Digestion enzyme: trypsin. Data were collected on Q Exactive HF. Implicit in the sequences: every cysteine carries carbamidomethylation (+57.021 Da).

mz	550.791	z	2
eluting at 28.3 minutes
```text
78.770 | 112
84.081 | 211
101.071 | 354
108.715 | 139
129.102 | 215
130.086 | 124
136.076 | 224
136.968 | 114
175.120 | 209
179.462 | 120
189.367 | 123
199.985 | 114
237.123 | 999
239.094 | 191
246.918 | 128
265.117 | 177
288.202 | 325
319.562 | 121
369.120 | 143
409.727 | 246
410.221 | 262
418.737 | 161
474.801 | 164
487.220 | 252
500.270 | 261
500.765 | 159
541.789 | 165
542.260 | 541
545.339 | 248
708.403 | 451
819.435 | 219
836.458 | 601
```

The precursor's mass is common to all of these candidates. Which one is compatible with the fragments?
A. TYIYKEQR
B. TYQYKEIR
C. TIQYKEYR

B
b and y ions matched in the spectrum: 5 for A, 8 for B and 2 for C.

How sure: confident, 99%
Ion assignments: immonium K-NH3 (84.08), immonium Q (101.07), immonium Y (136.08), y1 (175.12), a2 (237.12), b2 (265.12), y2 (288.20), y6-H2O^2+ (409.73), y6-NH3^2+ (410.22), y6^2+ (418.74), y7^2+ (500.27), p-H2O^2+ (541.79), y4 (545.34), y5 (708.40), y6-NH3 (819.44), y6 (836.46)